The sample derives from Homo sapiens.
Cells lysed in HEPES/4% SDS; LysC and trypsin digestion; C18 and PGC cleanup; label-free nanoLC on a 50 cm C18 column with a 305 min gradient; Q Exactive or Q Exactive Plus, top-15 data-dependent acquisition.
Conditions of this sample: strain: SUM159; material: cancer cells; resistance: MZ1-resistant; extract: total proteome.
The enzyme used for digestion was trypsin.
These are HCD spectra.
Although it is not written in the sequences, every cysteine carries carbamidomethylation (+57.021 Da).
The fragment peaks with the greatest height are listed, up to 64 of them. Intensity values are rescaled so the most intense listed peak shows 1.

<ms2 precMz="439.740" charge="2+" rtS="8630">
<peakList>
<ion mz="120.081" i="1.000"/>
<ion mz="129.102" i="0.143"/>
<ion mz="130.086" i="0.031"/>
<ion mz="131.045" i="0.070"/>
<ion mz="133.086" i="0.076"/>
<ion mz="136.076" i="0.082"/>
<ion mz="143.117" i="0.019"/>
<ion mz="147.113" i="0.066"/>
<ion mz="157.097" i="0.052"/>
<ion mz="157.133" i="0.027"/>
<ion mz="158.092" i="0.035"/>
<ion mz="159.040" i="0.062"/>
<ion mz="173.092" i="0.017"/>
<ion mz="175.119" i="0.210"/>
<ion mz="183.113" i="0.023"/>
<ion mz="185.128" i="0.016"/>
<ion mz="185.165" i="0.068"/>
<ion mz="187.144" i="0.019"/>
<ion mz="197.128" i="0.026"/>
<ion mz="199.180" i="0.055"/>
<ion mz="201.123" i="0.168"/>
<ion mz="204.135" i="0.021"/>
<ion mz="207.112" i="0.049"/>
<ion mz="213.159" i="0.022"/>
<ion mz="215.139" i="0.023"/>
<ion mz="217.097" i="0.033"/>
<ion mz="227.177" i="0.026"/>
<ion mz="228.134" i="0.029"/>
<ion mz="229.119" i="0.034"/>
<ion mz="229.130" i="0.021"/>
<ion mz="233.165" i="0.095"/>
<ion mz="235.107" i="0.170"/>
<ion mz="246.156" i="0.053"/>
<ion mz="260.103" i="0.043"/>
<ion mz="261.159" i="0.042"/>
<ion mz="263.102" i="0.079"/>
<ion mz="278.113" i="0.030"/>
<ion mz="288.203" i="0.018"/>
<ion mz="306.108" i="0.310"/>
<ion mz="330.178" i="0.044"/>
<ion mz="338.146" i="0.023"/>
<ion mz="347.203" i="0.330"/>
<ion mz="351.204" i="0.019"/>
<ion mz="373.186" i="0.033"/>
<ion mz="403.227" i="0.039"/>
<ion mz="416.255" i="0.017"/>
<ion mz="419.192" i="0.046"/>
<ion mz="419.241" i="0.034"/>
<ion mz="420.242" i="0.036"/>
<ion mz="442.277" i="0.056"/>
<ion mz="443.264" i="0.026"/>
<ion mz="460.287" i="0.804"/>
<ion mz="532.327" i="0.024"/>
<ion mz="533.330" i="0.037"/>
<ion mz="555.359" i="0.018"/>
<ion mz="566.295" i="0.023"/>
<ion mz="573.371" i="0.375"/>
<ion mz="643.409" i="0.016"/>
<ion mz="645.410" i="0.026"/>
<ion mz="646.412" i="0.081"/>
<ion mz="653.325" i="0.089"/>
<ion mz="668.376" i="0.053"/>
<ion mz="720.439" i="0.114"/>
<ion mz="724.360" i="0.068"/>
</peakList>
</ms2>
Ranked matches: {"[Carbamyl]-DFLLTAR": 0.90}
Molecular formula: C39H63N11O12; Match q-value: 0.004; Protein: Large ribosomal subunit protein eL38 (RPL38, P63173); Position in protein: 10-16; Protein's organism: Homo sapiens; Order not shown by the fragments: none
Identified fragments: F immonium at 120.081 | y4 at 460.287 | y5 at 573.371 | y3 at 347.203 | b2 at 306.108 | y1 at 175.119 | y6 at 720.439 | int(FL-CO) at 233.165 | a1 at 131.045 | b1 at 159.040 | y4-H2O at 442.277 | int(LL-CO) at 199.180 | y2 at 246.156 | b3 at 419.192 | y3-NH3 at 330.178 | int(FL) at 261.159 | y1-NH3 at 158.092 | a2 at 278.113 | y4-NH3 at 443.264 | int(LL) at 227.177 | int(LT-H2O) at 197.128 | int(LT) at 215.139 | y2-NH3 at 229.130 | int(LT-CO) at 187.144 | y5-H2O at 555.359 | int(TA) at 173.092